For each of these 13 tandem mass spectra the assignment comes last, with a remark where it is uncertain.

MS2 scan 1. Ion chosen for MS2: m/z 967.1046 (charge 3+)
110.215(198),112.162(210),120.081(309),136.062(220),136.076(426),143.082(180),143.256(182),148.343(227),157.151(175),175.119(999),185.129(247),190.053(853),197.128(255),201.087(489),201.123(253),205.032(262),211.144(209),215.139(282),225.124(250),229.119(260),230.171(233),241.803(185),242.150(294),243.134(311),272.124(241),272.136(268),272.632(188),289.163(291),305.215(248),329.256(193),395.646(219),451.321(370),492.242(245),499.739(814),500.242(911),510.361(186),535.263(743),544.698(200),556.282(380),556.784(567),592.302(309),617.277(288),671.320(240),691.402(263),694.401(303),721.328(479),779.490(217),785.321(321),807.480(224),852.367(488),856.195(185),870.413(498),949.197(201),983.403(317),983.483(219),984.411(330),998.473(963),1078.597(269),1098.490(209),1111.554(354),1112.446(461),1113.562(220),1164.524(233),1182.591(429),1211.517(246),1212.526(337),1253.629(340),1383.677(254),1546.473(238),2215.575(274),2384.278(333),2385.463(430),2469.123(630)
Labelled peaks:
Imm-Y 136.076
y1 175.119
b1 190.053
int. AAE 272.124
y2-NH3 272.136
y2 289.163
b8 2+ 499.739
b8 2+ isotope 500.242
y4-CH4SO 535.263
b9 2+ 556.282
b5 671.320
int. PLRAQQ 694.401
y6-CH4SO 721.328
y6 785.321
y7-CH4SO 852.367
b7 870.413
y8-CH4SO 983.403
y8-CH4SO isotope 984.411
b8 998.473
b9 1111.554
y9-CH4SO 1112.446
b10 1182.591
y10-CH4SO 1211.517
y10-CH4SO isotope 1212.526
b11 1253.629
What it could be:
1. (+42.01)-M(+15.99)DPLRAQQLAAELEVEMMADM(+15.99)YNR 55%
2. (+42.01)-M(+15.99)DPLRAQQLAAELEVEM(+15.99)MADMYNR 20%
3. (+42.01)-M(+15.99)DPLRAQQLAAELEVEMM(+15.99)ADMYNR 15%
Observed mass: 2898.292 Da

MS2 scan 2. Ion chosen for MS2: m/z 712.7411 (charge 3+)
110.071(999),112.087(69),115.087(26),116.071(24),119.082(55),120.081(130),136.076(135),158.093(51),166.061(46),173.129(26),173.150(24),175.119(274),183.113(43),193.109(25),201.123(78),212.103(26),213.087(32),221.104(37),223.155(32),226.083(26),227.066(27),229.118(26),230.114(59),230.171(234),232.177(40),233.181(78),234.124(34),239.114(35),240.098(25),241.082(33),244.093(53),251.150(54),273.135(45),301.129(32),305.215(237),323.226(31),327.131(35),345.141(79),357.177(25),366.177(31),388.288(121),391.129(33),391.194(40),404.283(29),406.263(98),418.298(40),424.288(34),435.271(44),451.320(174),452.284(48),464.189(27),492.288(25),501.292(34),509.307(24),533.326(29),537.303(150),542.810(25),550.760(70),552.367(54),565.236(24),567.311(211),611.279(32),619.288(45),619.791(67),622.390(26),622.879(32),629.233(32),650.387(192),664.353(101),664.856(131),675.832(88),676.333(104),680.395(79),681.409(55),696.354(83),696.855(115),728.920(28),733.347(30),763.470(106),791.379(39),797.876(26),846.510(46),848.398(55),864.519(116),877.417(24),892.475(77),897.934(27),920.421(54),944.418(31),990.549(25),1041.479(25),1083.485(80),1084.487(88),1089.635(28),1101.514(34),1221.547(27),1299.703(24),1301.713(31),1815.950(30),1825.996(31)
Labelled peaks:
Imm-F 120.081
cleaved tag 305.215
a1 424.288
y1 451.320
b1 452.284
y2 552.367
b2 567.311
y5 2+ 622.879
b3 680.395
y3 681.409
y7 2+ 728.920
b5 892.475
What it could be:
1. (+304.21)-FDLPDMK(+304.21)ETK(+304.21) 90%
PTMs: a TMTpro tag on the N-terminus, a TMTpro tag on K7 and a TMTpro tag on K10
Observed mass: 2135.201 Da
Order taken from the database: P4-D5, M6-K7

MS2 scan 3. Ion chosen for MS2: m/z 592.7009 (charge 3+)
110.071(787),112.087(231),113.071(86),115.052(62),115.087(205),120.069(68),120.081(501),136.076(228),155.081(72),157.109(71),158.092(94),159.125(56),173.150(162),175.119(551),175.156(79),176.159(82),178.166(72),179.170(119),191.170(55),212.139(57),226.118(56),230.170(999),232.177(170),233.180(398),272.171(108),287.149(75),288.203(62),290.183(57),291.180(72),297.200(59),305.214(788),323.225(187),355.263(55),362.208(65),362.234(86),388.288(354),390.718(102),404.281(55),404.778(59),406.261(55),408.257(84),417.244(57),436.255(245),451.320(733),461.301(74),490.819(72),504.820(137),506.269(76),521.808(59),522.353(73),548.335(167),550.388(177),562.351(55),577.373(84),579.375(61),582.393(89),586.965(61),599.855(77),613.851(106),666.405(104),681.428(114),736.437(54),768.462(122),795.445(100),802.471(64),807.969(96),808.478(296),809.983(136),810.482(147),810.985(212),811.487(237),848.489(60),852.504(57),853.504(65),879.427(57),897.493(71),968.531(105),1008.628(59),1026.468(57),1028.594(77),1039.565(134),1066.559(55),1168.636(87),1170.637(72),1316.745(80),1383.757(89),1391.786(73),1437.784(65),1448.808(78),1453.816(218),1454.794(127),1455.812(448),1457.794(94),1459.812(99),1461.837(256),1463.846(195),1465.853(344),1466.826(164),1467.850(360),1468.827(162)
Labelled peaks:
cleaved tag 305.214
b2 2+ 404.778
y1 451.320
b4 2+ 504.820
b5 2+ 548.335
y2 550.388
b6 2+ 613.851
y3 681.428
y4 768.462
y5 897.493
y6 968.531
b4 1008.628
y7 1039.565
What it could be:
1. (+304.21)-K(+304.21)AAESMVK(+304.21) 90%
PTMs: a TMTpro tag on the N-terminus, a TMTpro tag on K1 and a TMTpro tag on K8
Observed mass: 1775.081 Da
Order taken from the database: none

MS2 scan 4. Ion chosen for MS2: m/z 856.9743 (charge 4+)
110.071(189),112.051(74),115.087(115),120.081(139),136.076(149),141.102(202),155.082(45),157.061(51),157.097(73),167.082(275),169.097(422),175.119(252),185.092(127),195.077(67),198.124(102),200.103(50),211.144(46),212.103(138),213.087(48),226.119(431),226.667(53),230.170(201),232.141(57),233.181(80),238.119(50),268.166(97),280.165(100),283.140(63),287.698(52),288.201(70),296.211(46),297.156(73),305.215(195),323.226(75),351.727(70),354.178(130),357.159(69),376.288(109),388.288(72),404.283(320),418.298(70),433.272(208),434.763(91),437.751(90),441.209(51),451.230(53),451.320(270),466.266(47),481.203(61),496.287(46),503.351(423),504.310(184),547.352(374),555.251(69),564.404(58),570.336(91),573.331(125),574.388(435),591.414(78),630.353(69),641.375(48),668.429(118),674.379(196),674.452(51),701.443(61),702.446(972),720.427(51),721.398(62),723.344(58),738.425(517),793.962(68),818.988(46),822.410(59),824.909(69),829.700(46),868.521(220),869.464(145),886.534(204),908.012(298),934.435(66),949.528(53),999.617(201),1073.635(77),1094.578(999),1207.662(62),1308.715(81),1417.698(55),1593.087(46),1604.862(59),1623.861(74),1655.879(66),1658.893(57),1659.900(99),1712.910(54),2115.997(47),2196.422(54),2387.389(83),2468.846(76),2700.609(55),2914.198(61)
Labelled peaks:
y1 175.119
int. GGP 212.103
int. GPA 226.119
int. PAV 268.166
int. GPQ 283.140
y2 288.201
int. AQP 297.156
cleaved tag 305.215
int. PQQ 354.178
int. PQM 357.159
a1 376.288
b1 404.283
int. PQQS 441.209
int. PAGPQ 451.230
int. PSLPA 466.266
y4-NH3 496.287
b2 503.351
int. PQQSGG 555.251
y5 570.336
b3 574.388
y6 641.375
a4 674.452
b4 702.446
y7-NH3 721.398
y7 738.425
b6-H2O 868.521
y8 869.464
b6 886.534
b7 999.617
y10 1094.578
y11 1207.662
y12 1308.715
y15 1604.862
What it could be:
1. (+304.21)-VVAQPSLPAVPQQSGGPAQTLPQMPAGPQIR 99%
PTMs: a TMTpro tag on the N-terminus
Observed mass: 3423.868 Da
Order taken from the database: P5-S6, P8-G16, P17-Q19, P22-Q23, G27-Q29

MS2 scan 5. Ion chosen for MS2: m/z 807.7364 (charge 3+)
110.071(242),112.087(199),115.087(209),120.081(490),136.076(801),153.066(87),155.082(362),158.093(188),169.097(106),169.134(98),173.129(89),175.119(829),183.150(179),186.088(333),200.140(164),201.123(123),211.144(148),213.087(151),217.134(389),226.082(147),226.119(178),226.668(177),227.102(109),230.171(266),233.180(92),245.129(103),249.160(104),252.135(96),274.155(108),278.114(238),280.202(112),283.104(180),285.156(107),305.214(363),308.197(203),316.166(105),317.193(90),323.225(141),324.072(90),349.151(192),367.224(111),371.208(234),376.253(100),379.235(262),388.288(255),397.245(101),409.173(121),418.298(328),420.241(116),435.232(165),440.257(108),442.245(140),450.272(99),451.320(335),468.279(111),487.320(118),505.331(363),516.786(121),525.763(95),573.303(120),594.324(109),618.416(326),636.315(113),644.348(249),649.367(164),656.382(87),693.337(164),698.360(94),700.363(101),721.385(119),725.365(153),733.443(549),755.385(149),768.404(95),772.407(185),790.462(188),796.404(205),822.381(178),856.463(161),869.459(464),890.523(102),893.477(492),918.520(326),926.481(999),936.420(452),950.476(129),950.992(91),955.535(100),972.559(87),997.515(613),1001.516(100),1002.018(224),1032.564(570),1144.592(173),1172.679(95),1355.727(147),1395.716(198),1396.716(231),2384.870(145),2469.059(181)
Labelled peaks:
Imm-R-NH3 112.087
Imm-F 120.081
y1-NH3 158.093
y1 175.119
b2-H2O 213.087
int. APG 226.119
int. PGP 252.135
int. PPL 308.197
int. PFA 316.166
y3 317.193
int. PPLA 379.235
y8 2+ 435.232
int. PPLAA 450.272
y6 644.348
y14 2+ 698.360
y15-NH3 2+ 725.365
y7-NH3 755.385
y7 772.407
y8 869.459
y9 926.481
y10 997.515
y11 1144.592
y14 1395.716
y14 isotope 1396.716
What it could be:
1. (+42.01)-STPPLAASGMAPGPFAGPQAQQAAR 90%
PTMs: acetylation on the N-terminus
Observed mass: 2420.187 Da
Order taken from the database: S1-A11, P12-P14, A20-Q22

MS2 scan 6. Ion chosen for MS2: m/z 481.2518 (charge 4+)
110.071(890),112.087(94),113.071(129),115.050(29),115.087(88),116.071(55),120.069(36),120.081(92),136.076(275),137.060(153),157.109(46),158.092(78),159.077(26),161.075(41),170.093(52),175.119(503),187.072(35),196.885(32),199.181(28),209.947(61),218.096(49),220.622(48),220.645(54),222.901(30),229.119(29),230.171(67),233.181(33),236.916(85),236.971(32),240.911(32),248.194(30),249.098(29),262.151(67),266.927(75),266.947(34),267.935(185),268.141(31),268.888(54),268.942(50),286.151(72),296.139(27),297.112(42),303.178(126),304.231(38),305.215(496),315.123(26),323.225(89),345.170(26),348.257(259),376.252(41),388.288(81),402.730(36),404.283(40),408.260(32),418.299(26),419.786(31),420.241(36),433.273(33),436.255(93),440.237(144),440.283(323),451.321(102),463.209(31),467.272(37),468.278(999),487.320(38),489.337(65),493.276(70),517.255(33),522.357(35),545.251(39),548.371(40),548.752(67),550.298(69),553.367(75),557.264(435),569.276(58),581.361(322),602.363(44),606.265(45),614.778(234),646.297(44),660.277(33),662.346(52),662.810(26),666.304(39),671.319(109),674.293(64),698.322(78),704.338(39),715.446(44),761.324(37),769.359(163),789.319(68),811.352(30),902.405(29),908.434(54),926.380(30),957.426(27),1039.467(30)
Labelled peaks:
Imm-H 110.071
Imm-R-NH3 112.087
Imm-Y 136.076
y1-H2O 157.109
y1-NH3 158.092
y1 175.119
y3 2+ 220.622
int. LD 229.119
y2-NH3 286.151
y2 303.178
cleaved tag 305.215
int. GMR 345.170
y3 440.237
a1 440.283
b1 468.278
y9-NH3 2+ 548.752
a2 553.367
y9 2+ 557.264
y4 569.276
b2 581.361
y10-NH3 2+ 606.265
y10 2+ 614.778
y11-NH3 2+ 662.810
y11 2+ 671.319
y5 698.322
y6 769.359
y7-NH3 908.434
y8-NH3 1039.467
What it could be:
1. (+304.21)-YLLDGMRAEEHQR 99%
PTMs: a TMTpro tag on the N-terminus
Observed mass: 1920.978 Da
Order taken from the database: G5-R7

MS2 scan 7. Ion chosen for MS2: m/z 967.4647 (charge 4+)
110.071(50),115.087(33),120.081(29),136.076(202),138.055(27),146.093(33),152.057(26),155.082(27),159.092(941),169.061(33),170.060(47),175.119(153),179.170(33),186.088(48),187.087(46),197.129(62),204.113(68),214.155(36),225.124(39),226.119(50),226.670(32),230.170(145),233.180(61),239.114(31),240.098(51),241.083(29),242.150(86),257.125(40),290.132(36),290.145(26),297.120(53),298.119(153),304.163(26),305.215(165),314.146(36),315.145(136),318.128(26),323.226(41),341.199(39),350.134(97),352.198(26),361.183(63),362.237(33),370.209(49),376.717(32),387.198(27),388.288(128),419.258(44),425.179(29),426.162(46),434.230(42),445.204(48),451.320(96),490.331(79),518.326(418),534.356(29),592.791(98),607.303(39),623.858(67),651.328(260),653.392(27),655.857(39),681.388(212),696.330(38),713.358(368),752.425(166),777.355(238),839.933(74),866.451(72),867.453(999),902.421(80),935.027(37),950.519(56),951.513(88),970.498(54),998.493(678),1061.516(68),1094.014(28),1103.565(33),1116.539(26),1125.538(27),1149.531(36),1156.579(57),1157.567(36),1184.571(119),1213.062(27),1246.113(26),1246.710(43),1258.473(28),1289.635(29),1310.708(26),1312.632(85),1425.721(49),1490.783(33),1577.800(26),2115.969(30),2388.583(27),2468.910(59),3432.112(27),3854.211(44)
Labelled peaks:
Imm-Y 136.076
Imm-W 159.092
y1 175.119
int. QG 186.088
int. QL-CO 214.155
int. PQ 226.119
int. QL 242.150
int. QQ 257.125
int. MW-CO 290.132
y2 304.163
cleaved tag 305.215
int. QQG 314.146
int. WQ 315.145
int. MW 318.128
int. YAD 350.134
b1 362.237
int. QLQ 370.209
y3-CH4SO 387.198
b2 419.258
a3 490.331
b3 518.326
int. TK(+304.21) 534.356
y8-CH4SO 2+ 623.858
a4 653.392
y8 2+ 655.857
b4 681.388
y6-CH4SO 713.358
b5 752.425
y6 777.355
b6 867.453
a7 970.498
b7 998.493
a8 1156.579
b8 1184.571
y18-NH3 2+ 1213.062
y8-CH4SO 1246.710
y8 1310.708
b9 1312.632
b10 1425.721
y10-CH4SO 1490.783
y11-CH4SO 1577.800
What it could be:
1. (+304.21)-GGVYADMWQLQQGQEETSEDTK(+304.21)PQTM(+15.99)ER 99%
PTMs: a TMTpro tag on the N-terminus, a TMTpro tag on K22 and oxidation on M26
Observed mass: 3865.830 Da
Order taken from the database: Q11-D20, T21-K22, P23-M26

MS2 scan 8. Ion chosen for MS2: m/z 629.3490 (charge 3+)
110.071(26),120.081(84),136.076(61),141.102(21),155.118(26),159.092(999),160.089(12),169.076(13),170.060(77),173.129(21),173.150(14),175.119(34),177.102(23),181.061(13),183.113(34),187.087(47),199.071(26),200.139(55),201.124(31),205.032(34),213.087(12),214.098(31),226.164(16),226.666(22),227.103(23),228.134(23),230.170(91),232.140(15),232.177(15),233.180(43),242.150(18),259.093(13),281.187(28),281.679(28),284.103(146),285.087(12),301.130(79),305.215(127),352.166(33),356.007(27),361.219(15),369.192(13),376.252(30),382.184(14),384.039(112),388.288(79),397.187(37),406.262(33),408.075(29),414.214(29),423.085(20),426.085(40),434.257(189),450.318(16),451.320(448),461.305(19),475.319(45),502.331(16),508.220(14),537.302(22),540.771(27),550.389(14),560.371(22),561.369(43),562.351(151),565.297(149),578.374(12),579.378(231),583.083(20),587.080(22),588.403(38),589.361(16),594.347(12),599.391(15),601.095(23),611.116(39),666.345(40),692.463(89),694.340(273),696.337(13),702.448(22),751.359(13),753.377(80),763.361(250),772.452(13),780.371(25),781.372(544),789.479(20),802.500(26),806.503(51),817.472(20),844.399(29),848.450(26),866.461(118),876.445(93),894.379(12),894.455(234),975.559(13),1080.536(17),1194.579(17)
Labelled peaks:
Imm-W 159.092
int. SI-CO 173.129
int. SI-H2O 183.113
int. NL-CO 200.139
int. SI 201.124
y1 2+ 226.164
int. NL 228.134
int. LQ 242.150
y2-NH3 2+ 281.679
int. WN 301.130
cleaved tag 305.215
a1 406.262
int. IWN 414.214
b1 434.257
y1 451.320
a2 537.302
y2-H2O 561.369
y2-NH3 562.351
b2 565.297
y2 579.378
a3 666.345
y3 692.463
b3 694.340
a4 753.377
b4-H2O 763.361
b4 781.372
y4-NH3 789.479
y4 806.503
a5 866.461
b5-H2O 876.445
b5 894.455
y5-NH3 975.559
b6 1080.536
b7 1194.579
What it could be:
1. (+304.21)-EMESIWNLQK(+304.21) 99%
PTMs: a TMTpro tag on the N-terminus and a TMTpro tag on K10
Observed mass: 1885.025 Da
Order taken from the database: none

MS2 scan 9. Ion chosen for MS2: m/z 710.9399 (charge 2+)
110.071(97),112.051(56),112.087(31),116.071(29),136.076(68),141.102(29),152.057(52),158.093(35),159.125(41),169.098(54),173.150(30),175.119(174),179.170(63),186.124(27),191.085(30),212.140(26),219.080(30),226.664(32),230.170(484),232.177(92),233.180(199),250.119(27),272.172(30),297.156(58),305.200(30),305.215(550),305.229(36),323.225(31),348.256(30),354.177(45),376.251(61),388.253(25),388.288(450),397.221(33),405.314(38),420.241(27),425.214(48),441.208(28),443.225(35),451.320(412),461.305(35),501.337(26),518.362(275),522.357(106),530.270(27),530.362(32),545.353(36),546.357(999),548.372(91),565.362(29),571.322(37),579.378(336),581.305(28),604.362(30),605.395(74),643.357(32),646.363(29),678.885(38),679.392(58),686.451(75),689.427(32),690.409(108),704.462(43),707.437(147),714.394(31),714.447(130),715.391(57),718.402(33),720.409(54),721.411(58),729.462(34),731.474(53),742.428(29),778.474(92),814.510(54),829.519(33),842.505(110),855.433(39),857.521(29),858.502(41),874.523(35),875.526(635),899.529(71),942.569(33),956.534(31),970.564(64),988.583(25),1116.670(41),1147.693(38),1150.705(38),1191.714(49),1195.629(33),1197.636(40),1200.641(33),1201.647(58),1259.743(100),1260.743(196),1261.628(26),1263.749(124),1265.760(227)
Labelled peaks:
int. PAQ 297.156
cleaved tag 305.215
int. PAQG 354.177
int. PAQGA 425.214
y1 451.320
a2 518.362
y2 522.357
b2 546.357
y3 579.378
a4 686.451
y4-H2O 689.427
y4-NH3 690.409
y4 707.437
b4 714.447
int. K(+304.21)PAQ 729.462
y5 778.474
a5 814.510
b5 842.505
y6-NH3 858.502
y6 875.526
b6 899.529
a7 942.569
b7 970.564
What it could be:
1. (+42.01)-AK(+304.21)PAQGAK(+304.21) 99%
PTMs: acetylation on the N-terminus, a TMTpro tag on K2 and a TMTpro tag on K8
Observed mass: 1419.865 Da
Order taken from the database: A1-K2

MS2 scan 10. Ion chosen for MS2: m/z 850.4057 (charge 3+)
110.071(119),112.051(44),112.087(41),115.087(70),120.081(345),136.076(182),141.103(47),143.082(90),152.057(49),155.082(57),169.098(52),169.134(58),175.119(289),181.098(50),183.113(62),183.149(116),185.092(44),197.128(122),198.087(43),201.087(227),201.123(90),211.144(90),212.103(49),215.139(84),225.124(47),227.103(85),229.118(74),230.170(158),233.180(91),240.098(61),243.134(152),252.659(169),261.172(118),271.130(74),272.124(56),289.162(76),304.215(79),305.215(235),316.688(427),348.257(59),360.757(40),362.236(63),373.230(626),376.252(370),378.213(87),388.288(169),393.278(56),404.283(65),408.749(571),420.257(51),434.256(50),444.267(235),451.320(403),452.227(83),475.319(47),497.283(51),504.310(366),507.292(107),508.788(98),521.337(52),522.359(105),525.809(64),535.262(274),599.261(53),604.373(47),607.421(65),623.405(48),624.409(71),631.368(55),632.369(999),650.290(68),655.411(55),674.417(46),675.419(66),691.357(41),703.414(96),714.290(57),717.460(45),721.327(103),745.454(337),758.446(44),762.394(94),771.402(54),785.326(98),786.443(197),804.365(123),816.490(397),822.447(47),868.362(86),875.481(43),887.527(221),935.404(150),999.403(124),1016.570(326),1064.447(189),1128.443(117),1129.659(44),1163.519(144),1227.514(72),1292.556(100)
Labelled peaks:
Imm-R-NH3 112.087
Imm-Y 136.076
y1 175.119
int. AAE 272.124
y2 289.162
cleaved tag 305.215
a1 348.257
b1 376.252
y3 452.227
b2 504.310
y4-CH4SO 535.262
y4 599.261
a3 604.373
b3 632.369
y5-CH4SO 650.290
y5 714.290
a4 717.460
y6-CH4SO 721.327
b4 745.454
y6 785.326
b5 816.490
b6 887.527
y8-CH4SO 999.403
b7 1016.570
y9-CH4SO 1128.443
b8 1129.659
y10-CH4SO 1227.514
What it could be:
1. (+304.21)-AQQLAAELEVEM(+15.99)MADM(+15.99)YNR 55%
2. (+304.21)-AQQLAAELEVEMM(+15.99)ADM(+15.99)YNR 40%
Observed mass: 2548.195 Da

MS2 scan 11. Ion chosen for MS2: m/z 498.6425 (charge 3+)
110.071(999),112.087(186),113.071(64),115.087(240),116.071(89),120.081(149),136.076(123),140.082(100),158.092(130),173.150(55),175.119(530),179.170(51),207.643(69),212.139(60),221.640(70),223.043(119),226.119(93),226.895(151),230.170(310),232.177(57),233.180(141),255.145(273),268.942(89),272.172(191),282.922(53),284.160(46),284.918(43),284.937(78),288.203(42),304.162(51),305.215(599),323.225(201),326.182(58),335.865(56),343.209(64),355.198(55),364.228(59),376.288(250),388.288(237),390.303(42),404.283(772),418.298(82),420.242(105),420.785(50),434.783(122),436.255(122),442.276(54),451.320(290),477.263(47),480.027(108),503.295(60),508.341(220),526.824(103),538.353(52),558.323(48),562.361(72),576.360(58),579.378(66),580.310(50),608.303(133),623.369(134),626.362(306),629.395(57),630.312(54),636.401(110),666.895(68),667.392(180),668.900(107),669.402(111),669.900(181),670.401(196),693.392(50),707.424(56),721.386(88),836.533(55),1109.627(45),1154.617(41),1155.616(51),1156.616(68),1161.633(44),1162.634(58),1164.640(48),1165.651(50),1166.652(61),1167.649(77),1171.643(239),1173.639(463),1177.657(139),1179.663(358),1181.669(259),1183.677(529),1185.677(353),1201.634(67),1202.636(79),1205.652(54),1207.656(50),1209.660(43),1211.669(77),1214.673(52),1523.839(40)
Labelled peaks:
Imm-R-NH3 112.087
y1-NH3 158.092
y1 175.119
y4 2+ 221.640
y2-NH3 255.145
y2 272.172
cleaved tag 305.215
y3-NH3 326.182
y3 343.209
b2 2+ 434.783
b1 436.255
y4 442.276
b4 2+ 526.824
b5 2+ 576.360
y6 626.362
What it could be:
1. (+304.21)-MK(+304.21)PSVAPR 90%
PTMs: a TMTpro tag on the N-terminus and a TMTpro tag on K2
Observed mass: 1492.906 Da
Order taken from the database: P3-S4

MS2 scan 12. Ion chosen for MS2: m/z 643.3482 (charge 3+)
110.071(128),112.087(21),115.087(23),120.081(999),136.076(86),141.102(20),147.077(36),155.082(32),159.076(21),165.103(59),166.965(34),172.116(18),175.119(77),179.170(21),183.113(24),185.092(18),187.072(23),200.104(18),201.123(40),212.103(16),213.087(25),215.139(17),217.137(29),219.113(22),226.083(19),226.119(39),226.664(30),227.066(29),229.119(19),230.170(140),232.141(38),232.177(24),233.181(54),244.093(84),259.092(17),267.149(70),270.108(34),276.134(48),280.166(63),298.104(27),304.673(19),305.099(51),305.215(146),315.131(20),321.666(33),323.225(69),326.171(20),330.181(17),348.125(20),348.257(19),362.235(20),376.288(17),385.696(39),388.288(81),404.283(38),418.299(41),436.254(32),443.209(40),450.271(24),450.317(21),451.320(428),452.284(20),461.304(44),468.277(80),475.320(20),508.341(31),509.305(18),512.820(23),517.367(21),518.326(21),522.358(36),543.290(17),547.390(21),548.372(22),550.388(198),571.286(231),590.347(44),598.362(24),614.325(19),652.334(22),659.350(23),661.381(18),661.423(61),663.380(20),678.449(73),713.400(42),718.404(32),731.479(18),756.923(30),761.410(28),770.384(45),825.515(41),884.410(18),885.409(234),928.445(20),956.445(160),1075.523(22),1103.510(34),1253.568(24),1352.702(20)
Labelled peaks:
Imm-F 120.081
Imm-Y 136.076
int. DA-CO 159.076
int. DA 187.072
int. AQ 200.104
int. AF 219.113
int. QD 244.093
int. FQ 276.134
cleaved tag 305.215
int. AQD 315.131
y1 451.320
b1 468.277
a2 543.290
y2 550.388
b2 571.286
a3 614.325
y3-NH3 661.423
y3 678.449
b4 770.384
y4 825.515
b5 885.409
a6 928.445
b6 956.445
a7 1075.523
b7 1103.510
What it could be:
1. (+304.21)-YCAQDAFFQVK(+304.21) 99%
PTMs: a TMTpro tag on the N-terminus and a TMTpro tag on K11
Observed mass: 1927.023 Da
Order taken from the database: A3-Q4

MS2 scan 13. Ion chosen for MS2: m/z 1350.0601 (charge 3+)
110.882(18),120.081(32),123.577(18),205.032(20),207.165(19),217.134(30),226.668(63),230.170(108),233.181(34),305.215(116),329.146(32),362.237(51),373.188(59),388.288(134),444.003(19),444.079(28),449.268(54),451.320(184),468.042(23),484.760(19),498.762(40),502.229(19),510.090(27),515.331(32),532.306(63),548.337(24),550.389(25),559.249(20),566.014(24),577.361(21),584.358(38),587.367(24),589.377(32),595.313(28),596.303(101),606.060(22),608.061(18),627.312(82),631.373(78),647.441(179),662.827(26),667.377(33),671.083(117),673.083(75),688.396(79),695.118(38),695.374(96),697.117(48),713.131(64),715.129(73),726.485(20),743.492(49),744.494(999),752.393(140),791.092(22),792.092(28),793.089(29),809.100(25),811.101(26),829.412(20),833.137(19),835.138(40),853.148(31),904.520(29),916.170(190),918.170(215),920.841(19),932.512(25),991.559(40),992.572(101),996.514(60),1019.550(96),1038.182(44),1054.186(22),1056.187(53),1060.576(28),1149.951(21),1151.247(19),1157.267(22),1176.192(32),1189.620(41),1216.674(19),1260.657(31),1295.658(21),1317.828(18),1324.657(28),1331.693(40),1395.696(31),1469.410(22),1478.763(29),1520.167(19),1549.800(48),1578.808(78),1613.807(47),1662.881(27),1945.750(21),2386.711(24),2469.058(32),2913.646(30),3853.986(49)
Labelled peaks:
Imm-F 120.081
cleaved tag 305.215
int. QEA 329.146
b1 362.237
int. PFQ 373.188
b2 449.268
y1 451.320
int. PFQE 502.229
b3-CH4SO 532.306
y2 550.389
b3 596.303
b4-CH4SO 631.373
y3 647.441
a4 667.377
b5-CH4SO 688.396
b4 695.374
y4-H2O 726.485
y4 744.494
b5 752.393
b7-CH4SO 932.512
y12 2+ 991.559
b7 996.514
b8-CH4SO 1060.576
b9-CH4SO 1189.620
b10-CH4SO 1260.657
b10 1324.657
b11-CH4SO 1331.693
b11 1395.696
b12-CH4SO 1478.763
b13-CH4SO 1549.800
b13 1613.807
b14-CH4SO 1662.881
What it could be:
1. (+304.21)-GSM(+15.99)VGPFQEAAFALPVSGMDK(+304.21)PVFTDPPVK(+304.21) 90%
PTMs: a TMTpro tag on the N-terminus, oxidation on M3, a TMTpro tag on K21 and a TMTpro tag on K30
Observed mass: 4047.158 Da
Order taken from the database: P6-F7, Q8-A10, F12-A13, L14-G18, M19-D26

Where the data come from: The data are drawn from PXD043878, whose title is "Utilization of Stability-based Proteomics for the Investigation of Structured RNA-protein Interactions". Sample species: Homo sapiens. Conditions of this sample: strain: LNCaP; material: nuclear lysate. Protease for the digest: trypsin. Spectra from Orbitrap Exploris 480, fragmentation method HCD.